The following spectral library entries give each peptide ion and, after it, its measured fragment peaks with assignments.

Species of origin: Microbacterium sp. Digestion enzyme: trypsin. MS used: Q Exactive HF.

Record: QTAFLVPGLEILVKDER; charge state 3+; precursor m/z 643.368
{136.076, 3}
{140.070, 23}
{155.081, 29} (int PG)
{157.098, 2}
{175.119, 24} (y1)
{183.149, 2}
{184.108, 14}
{185.093, 16}
{185.165, 11}
{191.118, 8} (int AF-CO)
{194.092, 2}
{195.076, 5}
{199.180, 3}
{202.118, 9} (a2)
{212.103, 16} (b2-H2O)
{213.087, 8} (b2-NH3)
{219.113, 23} (int AF)
{230.114, 21} (b2)
{233.164, 10} (int FL-CO)
{238.119, 5}
{240.171, 5}
{243.133, 3} (int LE)
{261.160, 16} (int FL)
{265.129, 6}
{266.114, 7}
{268.165, 14} (int PGL)
{283.140, 10} (b3-H2O)
{284.125, 5} (b3-NH3)
{287.175, 3}
{301.152, 6} (b3)
{304.162, 100} (y2)
{320.161, 6} (int TAF)
{332.197, 20} (int AFL)
{351.202, 2}
{369.214, 3}
{379.198, 3}
{397.209, 29} (int PGLE)
{402.214, 3}
{403.198, 18}
{419.187, 10} (y3)
{430.209, 12} (b4-H2O)
{431.194, 27} (b4-NH3)
{482.297, 3}
{510.292, 8} (int PGLEI)
{515.297, 3}
{543.294, 19} (b5-H2O)
{544.282, 9} (b5-NH3)
{547.285, 18} (y4)
{621.390, 2}
{623.377, 8} (int PGLEIL)
{634.863, 11} (y11 2+)
{646.353, 27} (y5)
{722.443, 5}
{759.436, 35} (y6)
{796.437, 5} (b8-H2O)
{872.519, 23} (y7)
{947.548, 6}
{965.571, 18}
{983.549, 3} (y8-H2O)
{1001.569, 21} (y8)
{1038.561, 6} (b10-H2O)
{1114.633, 3} (y9)
{1171.675, 12} (y10)
{1268.723, 51} (y11)
Assignment confidence: 99%

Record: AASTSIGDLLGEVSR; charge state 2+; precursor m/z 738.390
{110.072, 39}
{115.087, 11} (a2)
{120.081, 15}
{125.383, 7}
{129.103, 8}
{143.082, 31} (b2)
{173.129, 9} (int SI-CO)
{175.119, 26} (y1)
{201.123, 9} (int SI)
{212.102, 11} (b3-H2O)
{213.156, 8}
{230.114, 7} (b3)
{254.147, 8}
{258.112, 7}
{258.145, 8} (int SIG)
{277.100, 8}
{382.173, 8}
{547.287, 25} (y5)
{660.368, 14} (y6)
{773.452, 28} (y7)
{888.479, 9} (y8)
{945.499, 100} (y9)
{1058.586, 24} (y10)
{1145.613, 27} (y11)
Assignment confidence: 99%

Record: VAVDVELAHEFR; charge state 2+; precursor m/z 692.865
{102.056, 4} (Imm-E)
{110.071, 12} (Imm-H)
{120.081, 5} (Imm-F)
{129.102, 26}
{136.076, 6}
{143.118, 60} (a2)
{171.113, 100} (b2)
{175.119, 30} (y1)
{187.071, 4}
{187.107, 18} (int VD-CO)
{199.181, 4}
{201.124, 6} (int VE-CO)
{213.306, 3}
{215.103, 18} (int VD)
{225.160, 14}
{229.118, 13} (int VE)
{270.181, 6} (b3)
{286.140, 30} (int AVD)
{314.171, 11} (int VDV)
{322.189, 34} (y2)
{342.203, 4} (int VEL)
{344.145, 5} (int DVE)
{358.159, 4}
{385.208, 34} (b4)
{385.254, 4}
{443.219, 3}
{451.230, 12} (y3)
{514.254, 5}
{528.268, 4}
{558.299, 16}
{588.290, 32} (y4)
{627.338, 5}
{659.326, 41} (y5)
{687.339, 6}
{703.368, 4}
{772.413, 41} (y6)
{800.423, 17}
{901.451, 67} (y7)
{970.515, 4}
{1000.524, 37} (y8)
{1115.552, 67} (y9)
{1214.618, 23} (y10)
{1285.666, 6} (y11)
Assignment confidence: 99%